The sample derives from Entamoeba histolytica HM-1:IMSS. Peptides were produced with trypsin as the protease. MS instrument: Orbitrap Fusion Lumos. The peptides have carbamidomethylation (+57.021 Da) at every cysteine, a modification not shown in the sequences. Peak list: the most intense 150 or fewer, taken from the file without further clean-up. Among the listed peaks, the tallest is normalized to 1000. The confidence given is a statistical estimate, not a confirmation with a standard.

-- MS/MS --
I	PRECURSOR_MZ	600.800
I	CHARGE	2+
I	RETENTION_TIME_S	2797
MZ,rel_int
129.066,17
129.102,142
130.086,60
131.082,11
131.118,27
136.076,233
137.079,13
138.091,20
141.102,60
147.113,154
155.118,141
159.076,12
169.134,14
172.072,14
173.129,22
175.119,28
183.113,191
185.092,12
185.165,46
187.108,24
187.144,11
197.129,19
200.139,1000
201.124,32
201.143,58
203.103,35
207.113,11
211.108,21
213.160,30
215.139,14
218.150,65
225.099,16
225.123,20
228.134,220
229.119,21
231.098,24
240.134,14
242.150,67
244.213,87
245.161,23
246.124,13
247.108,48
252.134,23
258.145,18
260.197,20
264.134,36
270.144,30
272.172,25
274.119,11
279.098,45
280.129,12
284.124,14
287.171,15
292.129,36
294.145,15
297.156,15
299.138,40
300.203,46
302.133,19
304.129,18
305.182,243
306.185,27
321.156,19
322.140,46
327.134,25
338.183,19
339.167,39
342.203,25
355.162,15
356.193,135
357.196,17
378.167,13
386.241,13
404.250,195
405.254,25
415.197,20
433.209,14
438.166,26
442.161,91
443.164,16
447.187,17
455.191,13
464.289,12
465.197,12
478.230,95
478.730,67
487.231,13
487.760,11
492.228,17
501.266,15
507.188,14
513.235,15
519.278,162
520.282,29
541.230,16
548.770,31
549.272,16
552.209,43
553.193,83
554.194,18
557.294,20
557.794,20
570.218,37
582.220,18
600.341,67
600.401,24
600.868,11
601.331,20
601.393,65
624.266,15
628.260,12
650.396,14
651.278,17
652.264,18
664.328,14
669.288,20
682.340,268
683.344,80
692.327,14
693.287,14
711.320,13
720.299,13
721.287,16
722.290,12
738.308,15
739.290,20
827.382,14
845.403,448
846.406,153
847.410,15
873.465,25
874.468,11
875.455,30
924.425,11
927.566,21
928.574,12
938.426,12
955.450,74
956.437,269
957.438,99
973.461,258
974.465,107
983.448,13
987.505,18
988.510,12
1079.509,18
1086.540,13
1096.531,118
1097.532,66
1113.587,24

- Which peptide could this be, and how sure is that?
    NLQYYDVSAK (confident)

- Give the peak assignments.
  m/z 129.102: y1-H2O
m/z 130.086: y1-NH3
m/z 131.082: SA-CO internal
m/z 136.076: imm. Y
m/z 137.079: imm. Y isotope
m/z 147.113: y1
m/z 159.076: SA internal
m/z 187.108: VS internal
m/z 200.139: a2
m/z 201.124: y2-NH3
m/z 201.143: a2 isotope
m/z 211.108: b2-NH3
m/z 218.150: y2
m/z 228.134: b2
m/z 240.134: VSA-H2O internal
m/z 242.150: LQ internal
m/z 258.145: VSA internal
m/z 264.134: QY-CO internal
m/z 279.098: YD internal
m/z 284.124: DVS-H2O internal
m/z 287.171: y3-H2O
m/z 292.129: QY internal
m/z 299.138: YY-CO internal
m/z 302.133: DVS internal
m/z 305.182: y3
m/z 306.185: y3 isotope
m/z 327.134: YY internal
m/z 338.183: b3-H2O
m/z 339.167: b3-NH3
m/z 356.193: b3
m/z 357.196: b3 isotope
m/z 378.167: YDV internal
m/z 386.241: y4-H2O
m/z 404.250: y4
m/z 405.254: y4 isotope
m/z 442.161: YYD internal
m/z 443.164: YYD internal isotope
m/z 455.191: QYY internal
m/z 465.197: YDVS internal
m/z 478.230: y8-H2O++
m/z 478.730: y8-H2O++ isotope
m/z 487.231: y8++
m/z 501.266: y5-H2O
m/z 519.278: y5
m/z 520.282: y5 isotope
m/z 541.230: YYDV internal
m/z 570.218: QYYD internal
m/z 664.328: y6-H2O
m/z 682.340: y6
m/z 683.344: y6 isotope
m/z 845.403: y7
m/z 846.406: y7 isotope
m/z 847.410: y7 2nd isotope
m/z 955.450: y8-H2O
m/z 956.437: y8-NH3
m/z 957.438: y8-NH3 isotope
m/z 973.461: y8
m/z 974.465: y8 isotope
m/z 983.448: b8
m/z 1086.540: y9

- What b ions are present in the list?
  b2, b3 and b8.